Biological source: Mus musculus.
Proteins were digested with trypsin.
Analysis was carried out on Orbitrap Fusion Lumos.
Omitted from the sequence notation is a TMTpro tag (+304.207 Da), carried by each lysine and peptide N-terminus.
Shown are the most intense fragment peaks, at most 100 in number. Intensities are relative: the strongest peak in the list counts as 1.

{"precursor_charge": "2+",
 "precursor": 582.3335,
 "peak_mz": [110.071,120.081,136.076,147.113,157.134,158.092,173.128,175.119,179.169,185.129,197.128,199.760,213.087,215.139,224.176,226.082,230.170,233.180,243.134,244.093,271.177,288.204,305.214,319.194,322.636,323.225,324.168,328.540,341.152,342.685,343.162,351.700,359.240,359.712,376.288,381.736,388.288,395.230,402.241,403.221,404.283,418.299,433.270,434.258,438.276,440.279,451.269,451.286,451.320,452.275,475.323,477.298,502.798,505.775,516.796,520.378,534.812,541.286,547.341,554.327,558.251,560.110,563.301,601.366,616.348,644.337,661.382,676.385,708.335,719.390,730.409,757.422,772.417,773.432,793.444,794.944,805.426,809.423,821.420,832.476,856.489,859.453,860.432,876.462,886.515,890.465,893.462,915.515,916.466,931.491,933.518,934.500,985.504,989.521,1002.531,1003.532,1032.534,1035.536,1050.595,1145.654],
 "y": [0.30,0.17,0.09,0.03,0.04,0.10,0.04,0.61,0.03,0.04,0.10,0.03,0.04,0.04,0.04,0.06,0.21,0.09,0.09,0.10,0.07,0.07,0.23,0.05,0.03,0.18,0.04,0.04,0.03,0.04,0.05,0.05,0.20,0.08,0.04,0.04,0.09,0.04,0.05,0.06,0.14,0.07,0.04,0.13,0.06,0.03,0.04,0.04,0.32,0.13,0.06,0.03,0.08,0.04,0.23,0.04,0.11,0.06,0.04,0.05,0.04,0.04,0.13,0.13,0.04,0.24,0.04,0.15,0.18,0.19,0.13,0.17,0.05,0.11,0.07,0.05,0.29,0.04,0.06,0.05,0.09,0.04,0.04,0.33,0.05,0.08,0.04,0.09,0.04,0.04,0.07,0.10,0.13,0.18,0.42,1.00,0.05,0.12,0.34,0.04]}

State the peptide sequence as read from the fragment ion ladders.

The precursor m/z of 582.3335 at charge 2+ translates to a neutral mass of 1162.652 Da.

Here is the y series, read from the C-terminus and starting from water plus a proton (19.018):
y1 175.119: +156.101 = R
y2 288.204: +113.085 = L/I
y3 359.240: +71.036 = A
y5 601.366: +242.126 = maybe E + L/I; order not shown
y6 730.409: +129.043 = E
From the end of the y ladder to the whole peptide (MH+): 433.25 = E with the terminal +304.21

b series from the N-terminal end, starting value H+ (1.007):
b1 434.258: +433.251 = E with the terminal +304.21
b2 563.301: +129.043 = E
b3 676.385: +113.084 = L/I
b4 805.426: +129.041 = E
b5 876.462: +71.036 = A
What remains between the final b ion and the whole peptide (MH+, less water)? 269.19 = maybe L/I + R; order not shown

The matching sequence is EELEALR, which has a calculated mass of 1162.652 Da. The ladders do not distinguish L from I.

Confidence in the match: 0.90
Interpreted peaks:
mz,ion
158.092,y(1)-NH3
175.119,y(1)
271.177,y(2)-NH3
288.204,y(2)
305.214,whole tag
359.240,y(3)
434.258,b(1)
563.301,b(2)
601.366,y(5)
676.385,b(3)
730.409,y(6)
805.426,b(4)
876.462,b(5)